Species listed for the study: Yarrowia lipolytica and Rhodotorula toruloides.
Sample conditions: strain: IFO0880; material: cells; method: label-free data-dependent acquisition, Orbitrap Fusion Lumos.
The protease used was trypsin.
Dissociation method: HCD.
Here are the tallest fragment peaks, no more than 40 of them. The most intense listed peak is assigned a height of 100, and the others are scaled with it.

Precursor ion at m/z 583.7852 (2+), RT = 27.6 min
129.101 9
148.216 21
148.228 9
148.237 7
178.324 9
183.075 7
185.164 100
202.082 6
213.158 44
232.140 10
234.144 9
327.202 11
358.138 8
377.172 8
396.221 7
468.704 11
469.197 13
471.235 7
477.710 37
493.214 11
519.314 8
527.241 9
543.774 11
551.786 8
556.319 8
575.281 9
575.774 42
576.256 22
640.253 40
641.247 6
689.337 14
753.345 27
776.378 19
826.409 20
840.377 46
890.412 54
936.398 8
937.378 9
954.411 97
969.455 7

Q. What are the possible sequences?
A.
1) LVNSLM(+15.99)M(+15.99)NGR, near certain

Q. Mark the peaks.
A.
- 232.140: y2
- 493.214: y4
- 640.253: y5
- 753.345: y6
- 377.172: y6²⁺
- 840.377: y7
- 954.411: y8
- 477.710: y8²⁺
- 527.241: y9²⁺
- 213.158: b2
- 327.202: b3
- 576.256: y5-CH4SO
- 689.337: y6-CH4SO
- 890.412: y8-CH4SO
- 936.398: y8-H2O
- 937.378: y8-NH3
- 468.704: y8-H2O²⁺
- 469.197: y8-NH3²⁺
- 396.221: b4-H2O
- 185.164: a2
- 551.786: precursor-CH4SO²⁺
- 202.082: int(NS)

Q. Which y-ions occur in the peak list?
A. y2, y4, y5, y6, y7, y8 and y9.

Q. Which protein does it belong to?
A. 40S ribosomal protein s5 (Rt10032_c05g2268, A0A511KD00, Rhodotorula toruloides), residues 99 to 108 (shared; other genes: 1).